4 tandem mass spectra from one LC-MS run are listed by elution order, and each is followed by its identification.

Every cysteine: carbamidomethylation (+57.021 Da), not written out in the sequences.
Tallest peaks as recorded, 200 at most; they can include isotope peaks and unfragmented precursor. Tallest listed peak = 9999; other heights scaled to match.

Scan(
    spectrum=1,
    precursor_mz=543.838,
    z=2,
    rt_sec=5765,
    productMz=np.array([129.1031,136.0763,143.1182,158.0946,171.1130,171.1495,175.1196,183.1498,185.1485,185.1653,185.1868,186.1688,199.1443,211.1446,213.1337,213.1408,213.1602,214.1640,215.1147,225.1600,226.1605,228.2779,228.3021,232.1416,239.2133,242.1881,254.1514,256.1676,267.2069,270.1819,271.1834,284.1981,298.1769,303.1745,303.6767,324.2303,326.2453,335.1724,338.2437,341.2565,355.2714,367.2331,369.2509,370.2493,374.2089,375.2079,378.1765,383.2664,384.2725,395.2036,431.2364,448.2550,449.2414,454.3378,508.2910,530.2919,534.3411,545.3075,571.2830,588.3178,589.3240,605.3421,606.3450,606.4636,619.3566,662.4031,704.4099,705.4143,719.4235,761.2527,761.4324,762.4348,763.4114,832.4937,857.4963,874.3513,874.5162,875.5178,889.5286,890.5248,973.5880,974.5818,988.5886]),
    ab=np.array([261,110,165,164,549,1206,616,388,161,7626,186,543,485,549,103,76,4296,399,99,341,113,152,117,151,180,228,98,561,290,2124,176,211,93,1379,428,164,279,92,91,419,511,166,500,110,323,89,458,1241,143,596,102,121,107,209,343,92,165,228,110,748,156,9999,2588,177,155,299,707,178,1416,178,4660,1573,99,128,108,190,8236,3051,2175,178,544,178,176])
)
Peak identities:
175.1196: y1
232.1416: y2
395.2036: y3
508.2910: y4
605.3421: y5
303.1745: y5^2+
704.4099: y6
761.4324: y7
874.5162: y8
973.5880: y9
213.1602: b2
326.2453: b3
383.2664: b4
158.0946: y1-17
215.1147: y2-17
378.1765: y3-17
588.3178: y5-17
857.4963: y8-17
185.1653: a2
355.2714: a4
143.1182: LG-28 internal
171.1130: LG internal
183.1498: PL-28 internal
211.1446: PL internal
254.1514: GVP internal
270.1819: VLG internal
367.2331: LGVP internal
374.2089: PLY internal
136.0763: imm(Y)
186.1688: a2 isotope
214.1640: b2 isotope
271.1834: VLG internal isotope
303.6767: y5^2+ isotope
384.2725: b4 isotope
589.3240: y5-17 isotope
606.3450: y5 isotope
705.4143: y6 isotope
762.4348: y7 isotope
875.5178: y8 isotope
Rank 1: LVLGVPLYGR - 99%
Formula: C52H87N13O12 | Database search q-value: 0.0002 | Protein match: Chitinase-related protein 1 (BmChiR1, Q9BLI6) | Order taken from the database: none
Likely also present: VVGLGGAFVLR/2 at m/z 544.34, with b2 199.1443, b3 256.1676, b4 369.2509, y4 534.3411, y6 662.4031, y7 719.4235, y9 889.5286

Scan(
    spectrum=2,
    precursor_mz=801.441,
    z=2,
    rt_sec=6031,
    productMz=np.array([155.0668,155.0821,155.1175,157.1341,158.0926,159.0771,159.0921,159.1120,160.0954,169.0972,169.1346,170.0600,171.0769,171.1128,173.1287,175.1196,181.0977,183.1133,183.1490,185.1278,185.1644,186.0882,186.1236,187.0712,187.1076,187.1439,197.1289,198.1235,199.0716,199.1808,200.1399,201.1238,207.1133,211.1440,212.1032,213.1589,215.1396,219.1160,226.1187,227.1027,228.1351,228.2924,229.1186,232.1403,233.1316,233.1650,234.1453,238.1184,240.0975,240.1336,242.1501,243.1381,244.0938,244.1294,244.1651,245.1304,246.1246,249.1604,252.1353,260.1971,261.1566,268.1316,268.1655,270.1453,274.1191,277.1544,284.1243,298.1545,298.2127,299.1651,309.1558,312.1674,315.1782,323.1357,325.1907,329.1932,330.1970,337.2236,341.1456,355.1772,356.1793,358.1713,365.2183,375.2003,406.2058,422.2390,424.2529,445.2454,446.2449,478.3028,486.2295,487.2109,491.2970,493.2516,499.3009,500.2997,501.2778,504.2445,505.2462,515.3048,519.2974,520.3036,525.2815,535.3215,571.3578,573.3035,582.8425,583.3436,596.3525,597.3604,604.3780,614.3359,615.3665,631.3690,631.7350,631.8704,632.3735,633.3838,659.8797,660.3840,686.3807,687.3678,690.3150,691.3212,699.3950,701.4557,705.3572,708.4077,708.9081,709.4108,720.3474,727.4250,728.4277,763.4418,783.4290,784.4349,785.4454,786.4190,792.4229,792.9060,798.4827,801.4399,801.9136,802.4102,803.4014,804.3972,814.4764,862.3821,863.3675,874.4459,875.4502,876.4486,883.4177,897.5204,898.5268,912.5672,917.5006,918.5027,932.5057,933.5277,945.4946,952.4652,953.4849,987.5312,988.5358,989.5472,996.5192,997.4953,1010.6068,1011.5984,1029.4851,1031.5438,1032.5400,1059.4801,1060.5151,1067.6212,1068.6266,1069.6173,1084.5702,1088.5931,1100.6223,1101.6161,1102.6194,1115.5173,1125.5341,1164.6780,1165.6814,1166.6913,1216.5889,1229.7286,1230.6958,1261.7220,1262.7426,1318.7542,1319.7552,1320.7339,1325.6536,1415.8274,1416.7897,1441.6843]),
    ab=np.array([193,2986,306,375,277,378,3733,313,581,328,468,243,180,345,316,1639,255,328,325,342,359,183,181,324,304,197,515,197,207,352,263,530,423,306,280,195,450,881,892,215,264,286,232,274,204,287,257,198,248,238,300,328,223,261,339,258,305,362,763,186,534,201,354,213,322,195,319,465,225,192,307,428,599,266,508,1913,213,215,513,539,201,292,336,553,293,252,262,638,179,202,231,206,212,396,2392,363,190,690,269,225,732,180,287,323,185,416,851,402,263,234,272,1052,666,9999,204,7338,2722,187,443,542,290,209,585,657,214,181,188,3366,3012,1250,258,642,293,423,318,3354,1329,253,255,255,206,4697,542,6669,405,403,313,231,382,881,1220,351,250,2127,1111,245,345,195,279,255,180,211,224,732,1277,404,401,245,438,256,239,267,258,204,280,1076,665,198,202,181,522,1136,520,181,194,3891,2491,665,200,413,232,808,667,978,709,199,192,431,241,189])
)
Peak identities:
175.1196: y1
232.1403: y2
329.1932: y3
499.3009: y5
614.3359: y6
727.4250: y7
784.4349: y8
897.5204: y9
1010.6068: y10
1067.6212: y11
1164.6780: y12
582.8425: y12^2+
1261.7220: y13
631.3690: y13^2+
1318.7542: y14
659.8797: y14^2+
1415.8274: y15
708.4077: y15^2+
187.0712: b2
284.1243: b3
341.1456: b4
705.3572: b8
875.4502: b10
988.5358: b11
158.0926: y1-17
312.1674: y3-17
699.3950: y15-18^2+
323.1357: b4-18
159.0771: a2
792.4229: parent-18^2+
801.4399: parent^2+
155.0821: PG internal
171.1128: GL internal
183.1490: LP-28 internal
201.1238: ID-28 internal
211.1440: LP internal
227.1027: EP internal
229.1186: ID internal
252.1353: PGP internal
268.1655: PGL internal
309.1558: GPPG internal
325.1907: GLPG internal
365.2183: PPGL internal
478.3028: PPGLL internal
519.2974: PGPPGL internal
330.1970: y3 isotope
500.2997: y5 isotope
520.3036: PGPPGL internal isotope
583.3436: y12^2+ isotope
631.8704: y13^2+ isotope
632.3735: y13^2+ 2nd isotope
660.3840: y14^2+ isotope
708.9081: y15^2+ isotope
709.4108: y15^2+ 2nd isotope
728.4277: y7 isotope
785.4454: y8 isotope
876.4486: b10 isotope
898.5268: y9 isotope
989.5472: b11 isotope
1068.6266: y11 isotope
1165.6814: y12 isotope
1166.6913: y12 2nd isotope
1319.7552: y14 isotope
Rank 1: GEPGPPGLLGIDGLPGR - 90%
Formula: C71H116N20O22 | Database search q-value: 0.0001 | Order taken from the database: G1-E2, G13-L14
Likely also present: VSWKLIALWENNK/2 at m/z 800.95, with b2 187.1076, y2 261.1566, y3 375.2003, y4 504.2445, y7 874.4459, y8 987.5312

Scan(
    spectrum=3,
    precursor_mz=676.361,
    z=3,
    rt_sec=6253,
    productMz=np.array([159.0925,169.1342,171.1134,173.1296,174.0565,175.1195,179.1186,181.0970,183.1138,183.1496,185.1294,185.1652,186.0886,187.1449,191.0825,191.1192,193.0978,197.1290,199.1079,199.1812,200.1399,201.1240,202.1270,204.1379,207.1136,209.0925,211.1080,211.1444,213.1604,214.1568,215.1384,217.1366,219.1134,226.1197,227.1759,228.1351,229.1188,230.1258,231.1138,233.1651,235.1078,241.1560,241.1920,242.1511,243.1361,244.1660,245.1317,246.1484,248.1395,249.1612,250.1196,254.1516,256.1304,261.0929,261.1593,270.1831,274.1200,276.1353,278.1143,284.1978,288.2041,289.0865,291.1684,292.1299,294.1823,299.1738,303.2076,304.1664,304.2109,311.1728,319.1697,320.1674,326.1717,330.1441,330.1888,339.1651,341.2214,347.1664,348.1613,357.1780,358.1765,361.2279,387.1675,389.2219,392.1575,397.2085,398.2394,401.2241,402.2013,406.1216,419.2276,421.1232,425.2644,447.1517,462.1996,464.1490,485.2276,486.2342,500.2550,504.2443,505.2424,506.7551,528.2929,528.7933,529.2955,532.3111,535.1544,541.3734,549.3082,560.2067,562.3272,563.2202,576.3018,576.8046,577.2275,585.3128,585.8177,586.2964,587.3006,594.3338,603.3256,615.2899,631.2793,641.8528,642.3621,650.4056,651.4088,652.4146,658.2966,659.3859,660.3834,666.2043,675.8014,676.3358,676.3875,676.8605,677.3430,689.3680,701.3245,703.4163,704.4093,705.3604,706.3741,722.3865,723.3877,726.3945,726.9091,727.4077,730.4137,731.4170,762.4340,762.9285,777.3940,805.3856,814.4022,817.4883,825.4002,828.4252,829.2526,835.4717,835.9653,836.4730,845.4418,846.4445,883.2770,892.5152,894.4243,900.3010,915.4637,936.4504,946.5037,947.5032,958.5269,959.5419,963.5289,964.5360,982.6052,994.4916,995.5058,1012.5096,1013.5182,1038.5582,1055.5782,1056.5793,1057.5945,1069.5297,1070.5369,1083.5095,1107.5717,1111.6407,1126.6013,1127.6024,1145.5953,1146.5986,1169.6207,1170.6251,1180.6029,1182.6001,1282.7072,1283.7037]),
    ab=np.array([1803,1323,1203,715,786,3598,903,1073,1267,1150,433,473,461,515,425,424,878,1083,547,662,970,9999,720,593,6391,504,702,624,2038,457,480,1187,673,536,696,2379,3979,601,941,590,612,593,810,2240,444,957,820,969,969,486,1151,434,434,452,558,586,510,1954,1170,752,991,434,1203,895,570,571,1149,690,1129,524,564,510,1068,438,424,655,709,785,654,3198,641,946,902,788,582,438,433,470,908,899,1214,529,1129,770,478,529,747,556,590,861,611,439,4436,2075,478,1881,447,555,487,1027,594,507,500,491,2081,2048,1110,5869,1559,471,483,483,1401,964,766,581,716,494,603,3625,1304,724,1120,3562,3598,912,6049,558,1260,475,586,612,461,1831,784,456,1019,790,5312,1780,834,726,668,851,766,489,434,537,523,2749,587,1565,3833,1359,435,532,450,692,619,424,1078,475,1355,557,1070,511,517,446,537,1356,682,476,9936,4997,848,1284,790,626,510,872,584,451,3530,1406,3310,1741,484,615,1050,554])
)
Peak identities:
175.1195: y1
288.2041: y2
425.2644: y3
562.3272: y4
330.1888: y5^2+
730.4137: y6
845.4418: y7
958.5269: y8
1055.5782: y9
528.2929: y9^2+
1169.6207: y10
585.3128: y10^2+
1282.7072: y11
641.8528: y11^2+
726.9091: y13^2+
762.4340: y14^2+
229.1188: b2
357.1780: b3
504.2443: b4
1038.5582: y9-17
211.1080: b2-18
339.1651: b3-18
201.1240: a2
171.1134: GL internal
183.1496: PL-28 internal
191.1192: FA-28 internal
199.1812: LL-28 internal
200.1399: LN-28 internal
211.1444: PL internal
214.1568: LQ-28 internal
219.1134: FA internal
227.1759: LL internal
228.1351: LN internal
242.1511: LQ internal
248.1395: QF-28 internal
276.1353: QF internal
284.1978: GLL internal
326.1717: PLD internal
341.2214: LLN internal
389.2219: LQF internal
397.2085: PLDA internal
398.2394: GLLN internal
202.1270: a2 isotope
528.7933: y9^2+ isotope
529.2955: y9^2+ 2nd isotope
585.8177: y10^2+ isotope
727.4077: y13^2+ isotope
731.4170: y6 isotope
846.4445: y7 isotope
1056.5793: y9 isotope
1170.6251: y10 isotope
1283.7037: y11 isotope
Rank 1: DLQFAGLLNPLDAPHHLR - 90%
Formula: C92H143N27O25 | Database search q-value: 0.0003 | Protein match: Uncharacterized protein (101741225, A0A8R2AK87) | Order taken from the database: D1-L2, G6-L7

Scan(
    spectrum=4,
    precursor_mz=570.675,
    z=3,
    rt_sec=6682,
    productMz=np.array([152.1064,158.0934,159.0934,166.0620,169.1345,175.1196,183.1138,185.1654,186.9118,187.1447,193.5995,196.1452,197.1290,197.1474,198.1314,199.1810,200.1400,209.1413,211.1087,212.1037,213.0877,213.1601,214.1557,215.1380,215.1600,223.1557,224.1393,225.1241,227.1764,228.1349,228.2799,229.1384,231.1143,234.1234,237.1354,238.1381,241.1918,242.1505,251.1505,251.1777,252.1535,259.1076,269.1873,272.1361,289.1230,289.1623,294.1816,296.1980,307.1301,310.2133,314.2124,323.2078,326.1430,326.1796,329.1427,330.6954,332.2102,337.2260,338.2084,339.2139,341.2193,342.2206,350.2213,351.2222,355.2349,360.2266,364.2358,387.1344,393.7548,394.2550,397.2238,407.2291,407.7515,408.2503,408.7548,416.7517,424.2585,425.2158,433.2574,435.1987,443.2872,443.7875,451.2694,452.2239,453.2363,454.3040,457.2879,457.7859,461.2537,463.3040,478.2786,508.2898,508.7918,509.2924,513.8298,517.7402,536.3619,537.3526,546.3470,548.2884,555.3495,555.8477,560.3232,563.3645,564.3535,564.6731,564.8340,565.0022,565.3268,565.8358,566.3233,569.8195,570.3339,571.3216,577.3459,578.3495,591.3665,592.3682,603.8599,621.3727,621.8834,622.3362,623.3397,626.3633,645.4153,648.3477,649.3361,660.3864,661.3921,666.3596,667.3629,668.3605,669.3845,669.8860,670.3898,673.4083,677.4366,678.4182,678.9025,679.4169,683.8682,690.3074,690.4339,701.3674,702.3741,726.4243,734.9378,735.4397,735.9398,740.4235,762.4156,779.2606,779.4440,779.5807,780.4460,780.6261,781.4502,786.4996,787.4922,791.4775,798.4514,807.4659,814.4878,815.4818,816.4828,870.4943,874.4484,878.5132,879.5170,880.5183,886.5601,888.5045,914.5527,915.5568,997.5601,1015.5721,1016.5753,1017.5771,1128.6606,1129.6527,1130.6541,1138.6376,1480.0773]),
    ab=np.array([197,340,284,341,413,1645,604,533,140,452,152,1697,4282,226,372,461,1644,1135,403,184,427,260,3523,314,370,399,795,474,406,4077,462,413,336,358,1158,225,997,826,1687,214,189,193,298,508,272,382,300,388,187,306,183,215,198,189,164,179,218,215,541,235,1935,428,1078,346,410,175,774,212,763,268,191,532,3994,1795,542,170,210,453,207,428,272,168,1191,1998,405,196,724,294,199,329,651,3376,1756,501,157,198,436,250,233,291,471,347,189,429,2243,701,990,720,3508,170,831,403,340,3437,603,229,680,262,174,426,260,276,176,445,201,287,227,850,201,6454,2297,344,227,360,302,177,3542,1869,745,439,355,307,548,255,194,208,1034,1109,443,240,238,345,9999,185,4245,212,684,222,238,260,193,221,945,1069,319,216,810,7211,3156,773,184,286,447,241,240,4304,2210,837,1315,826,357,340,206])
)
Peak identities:
175.1196: y1
289.1623: y2
452.2239: y3
666.3596: y5
779.4440: y6
878.5132: y7
1015.5721: y8
508.2898: y8^2+
1128.6606: y9
564.8340: y9^2+
621.3727: y10^2+
734.9378: y12^2+
791.4775: y13^2+
242.1505: b2
355.2349: b3
158.0934: y1-17
272.1361: y2-17
435.1987: y3-17
548.2884: y4-17
648.3477: y5-18
649.3361: y5-17
762.4156: y6-17
997.5601: y8-18
669.3845: y11-18^2+
669.8860: y11-17^2+
726.4243: y12-17^2+
224.1393: b2-18
225.1241: b2-17
337.2260: b3-18
338.2084: b3-17
451.2694: b4-18
564.3535: b5-18
677.4366: b6-18
678.4182: b6-17
815.4818: b7-17
407.7515: b7-18^2+
914.5527: b8-17
457.2879: b8-18^2+
513.8298: b9-18^2+
214.1557: a2
564.6731: parent-18^3+
185.1654: VI-28 internal
187.1447: IT-28 internal
197.1290: IT-18 internal
199.1810: LL-28 internal
200.1400: LN-28 internal
209.1413: HV-28 internal
213.1601: VI internal
215.1380: IT internal
223.1557: LH-28 internal
227.1764: LL internal
228.1349: LN internal
237.1354: HV internal
251.1505: LH internal
341.2193: LLN internal
350.2213: LHV internal
364.2358: ILH internal
454.3040: LLNI internal
463.3040: ILHV internal
478.2786: NILH internal
198.1314: IT-18 internal isotope
215.1600: a2 isotope
229.1384: LN internal isotope
238.1381: HV internal isotope
252.1535: LH internal isotope
339.2139: b3-17 isotope
342.2206: LLN internal isotope
351.2222: LHV internal isotope
408.2503: b7-18^2+ isotope
408.7548: b7-18^2+ 2nd isotope
457.7859: b8-18^2+ isotope
508.7918: y8^2+ isotope
509.2924: y8^2+ 2nd isotope
565.0022: parent-18^3+ isotope
667.3629: y5 isotope
668.3605: y5 2nd isotope
670.3898: y11-17^2+ isotope
679.4169: b6-17 isotope
735.4397: y12^2+ isotope
735.9398: y12^2+ 2nd isotope
780.4460: y6 isotope
781.4502: y6 2nd isotope
816.4828: b7-17 isotope
879.5170: y7 isotope
880.5183: y7 2nd isotope
915.5568: b8-17 isotope
1016.5753: y8 isotope
1017.5771: y8 2nd isotope
Rank 1: QLLNILHVITLYNR - 99%
Formula: C79H132N22O20 | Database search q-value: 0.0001 | Protein match: Alpha-1,4 glucan phosphorylase (100144545, B2CMB5) | Order taken from the database: T10-L11

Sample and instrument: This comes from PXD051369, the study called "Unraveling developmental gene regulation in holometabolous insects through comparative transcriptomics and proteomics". Derived from Bombyx mori. Proteins were digested with trypsin. The spectra come from Orbitrap Exploris 480, and fragmentation was by HCD.